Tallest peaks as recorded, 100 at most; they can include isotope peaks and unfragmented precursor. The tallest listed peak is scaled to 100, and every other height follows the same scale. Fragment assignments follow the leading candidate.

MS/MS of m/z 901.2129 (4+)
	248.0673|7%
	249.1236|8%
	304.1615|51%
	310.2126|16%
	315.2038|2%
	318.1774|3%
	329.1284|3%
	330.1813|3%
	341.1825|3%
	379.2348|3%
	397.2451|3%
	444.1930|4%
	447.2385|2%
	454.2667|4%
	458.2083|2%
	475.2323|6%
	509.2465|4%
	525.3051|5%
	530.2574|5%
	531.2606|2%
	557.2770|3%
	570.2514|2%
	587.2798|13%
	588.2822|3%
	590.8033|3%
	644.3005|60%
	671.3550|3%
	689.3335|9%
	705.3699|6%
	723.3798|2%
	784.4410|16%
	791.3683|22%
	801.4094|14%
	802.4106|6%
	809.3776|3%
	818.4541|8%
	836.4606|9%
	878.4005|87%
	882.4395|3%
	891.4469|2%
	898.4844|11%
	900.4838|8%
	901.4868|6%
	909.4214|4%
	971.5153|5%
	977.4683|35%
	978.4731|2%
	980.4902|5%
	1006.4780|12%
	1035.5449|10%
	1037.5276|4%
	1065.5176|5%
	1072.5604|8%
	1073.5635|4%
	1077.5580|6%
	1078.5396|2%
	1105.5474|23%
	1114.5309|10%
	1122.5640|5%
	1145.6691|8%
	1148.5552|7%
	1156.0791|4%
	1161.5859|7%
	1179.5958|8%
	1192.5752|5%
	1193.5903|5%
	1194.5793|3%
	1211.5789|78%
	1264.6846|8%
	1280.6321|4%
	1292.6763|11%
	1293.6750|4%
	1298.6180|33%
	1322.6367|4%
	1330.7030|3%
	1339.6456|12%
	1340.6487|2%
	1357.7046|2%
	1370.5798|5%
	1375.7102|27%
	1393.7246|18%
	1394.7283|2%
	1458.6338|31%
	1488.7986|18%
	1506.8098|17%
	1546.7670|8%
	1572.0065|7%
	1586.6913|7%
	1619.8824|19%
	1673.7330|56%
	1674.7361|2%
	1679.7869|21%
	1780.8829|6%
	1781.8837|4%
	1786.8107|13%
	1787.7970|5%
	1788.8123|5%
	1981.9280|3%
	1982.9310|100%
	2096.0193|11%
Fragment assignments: 304.1615 = y2, 310.2126 = PVI internal, 315.2038 = b3, 397.2451 = PVIS internal, 444.1930 = VSC(cam)P internal, 447.2385 = a4, 458.2083 = b4-NH3, 475.2323 = b4, 525.3051 = PVISQ internal, 644.3005 = y5, 671.3550 = b6, 784.4410 = b7, 791.3683 = y6, 878.4005 = y7, 898.4844 = b9, 977.4683 = y8, 978.4731 = y8 M+1, 1035.5449 = b10, 1105.5474 = b11-NH3, 1114.5309 = y9, 1122.5640 = b11, 1161.5859 = b12-H2O, 1179.5958 = b12, 1211.5789 = y10, 1264.6846 = a13, 1292.6763 = b13, 1293.6750 = b13 M+1, 1298.6180 = y11, 1375.7102 = b14-H2O, 1393.7246 = b14, 1394.7283 = b14 M+1, 1458.6338 = y12, 1488.7986 = b15-H2O, 1506.8098 = b15, 1586.6913 = y13, 1619.8824 = b16, 1673.7330 = y14, 1674.7361 = y14 M+1, 1786.8107 = y15, 1982.9310 = y17, 2096.0193 = y18
Sequence: KVSC(cam)PVIGGHSGITILPVISQC(cam)SPHVSFPQDER
Confidence in the match: 99%
Formula: C157H253N45O48S2
Cleavages seen: 24 of 32
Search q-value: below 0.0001
Protein: Malate dehydrogenase (G4VBJ0)
Protein positions: 192-224

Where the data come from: The sample is from Schistosoma mansoni. Experimental condition: material: esophageal fragment; time: adult, 45 days after mouse infection. Proteolysis was carried out with trypsin.